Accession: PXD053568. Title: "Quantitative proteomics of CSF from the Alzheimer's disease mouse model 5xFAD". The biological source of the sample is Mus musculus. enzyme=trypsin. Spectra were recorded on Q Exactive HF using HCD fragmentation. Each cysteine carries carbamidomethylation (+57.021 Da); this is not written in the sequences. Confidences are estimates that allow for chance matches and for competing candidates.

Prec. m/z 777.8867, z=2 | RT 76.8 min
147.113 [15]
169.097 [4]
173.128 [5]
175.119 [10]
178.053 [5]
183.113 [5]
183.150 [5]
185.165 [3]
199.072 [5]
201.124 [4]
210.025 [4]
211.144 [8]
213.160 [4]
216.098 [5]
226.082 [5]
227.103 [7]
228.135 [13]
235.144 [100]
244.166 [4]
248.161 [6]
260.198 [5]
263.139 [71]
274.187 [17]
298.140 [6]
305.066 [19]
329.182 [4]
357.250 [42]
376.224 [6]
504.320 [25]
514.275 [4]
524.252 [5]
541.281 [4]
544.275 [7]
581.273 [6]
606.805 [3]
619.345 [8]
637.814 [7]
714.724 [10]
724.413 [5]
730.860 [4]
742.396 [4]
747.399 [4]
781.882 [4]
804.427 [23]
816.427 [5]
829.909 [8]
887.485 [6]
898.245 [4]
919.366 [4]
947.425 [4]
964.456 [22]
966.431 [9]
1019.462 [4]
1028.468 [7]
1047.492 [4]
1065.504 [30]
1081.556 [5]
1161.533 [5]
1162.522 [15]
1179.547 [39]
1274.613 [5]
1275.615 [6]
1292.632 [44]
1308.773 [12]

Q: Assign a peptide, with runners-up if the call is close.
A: YVLNTCGQDFPLK (99%)

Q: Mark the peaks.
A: y1 (147.113), y2 (260.198), y3 (357.250), y4 (504.320), y5 (619.345), y6 (747.399), y7 (804.427), y8 (964.456), y9 (1065.504), y10 (1179.547), y11 (1292.632), b2 (263.139), b3 (376.224), y8-NH3 (947.425), y9-H2O (1047.492), y9-H2O^2 (524.252), y10-H2O (1161.533), y10-NH3 (1162.522), y10-H2O^2 (581.273), y11-H2O (1274.613), y11-NH3 (1275.615), y11-H2O^2 (637.814), a2 (235.144), int(PL-CO) (183.150), int(VL-CO) (185.165), int(PL) (211.144), int(VL) (213.160), int(NT) (216.098), int(LN) (228.135), int(LNT) (329.182)

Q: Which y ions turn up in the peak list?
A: y1, y2, y3, y4, y5, y6, y7, y8, y9, y10 and y11.

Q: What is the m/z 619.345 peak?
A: m/z 619.345: y5, the last 5 residues (DFPLK), charge 1+.